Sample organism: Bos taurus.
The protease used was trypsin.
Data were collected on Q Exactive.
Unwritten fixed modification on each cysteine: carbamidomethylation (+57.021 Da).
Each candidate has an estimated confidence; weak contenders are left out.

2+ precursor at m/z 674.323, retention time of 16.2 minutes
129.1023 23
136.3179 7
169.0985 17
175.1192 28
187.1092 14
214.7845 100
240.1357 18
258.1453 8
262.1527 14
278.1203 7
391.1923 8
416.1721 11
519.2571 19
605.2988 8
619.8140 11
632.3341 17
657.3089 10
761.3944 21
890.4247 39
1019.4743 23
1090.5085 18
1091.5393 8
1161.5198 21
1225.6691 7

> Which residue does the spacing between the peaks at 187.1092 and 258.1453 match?
Delta = 71.0361; match: alanine (A) (residue mass 71.0371).

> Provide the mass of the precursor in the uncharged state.
Result 1346.631 Da; calc: (m/z − 1.00728) × 2.

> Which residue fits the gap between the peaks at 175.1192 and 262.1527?
Observed difference: 87.0335. Matching residue: serine (S). Residue mass: 87.0320.

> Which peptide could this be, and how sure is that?
VSAAEEELQESR
ID confidence: almost certain, 99%

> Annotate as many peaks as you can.
  169.0985 b2-H2O
  175.1192 y1
  187.1092 b2
  240.1357 b3-H2O
  258.1453 b3
  262.1527 y2
  391.1923 y3
  519.2571 y4
  632.3341 y5
  890.4247 y7
  1019.4743 y8
  1090.5085 y9
  1161.5198 y10

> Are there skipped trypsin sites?
There are none.

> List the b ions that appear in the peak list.
b2 and b3.

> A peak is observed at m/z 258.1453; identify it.
The peak at m/z 258.1453 comes from b3, that is, the first 3 residues (VSA), charge 1+.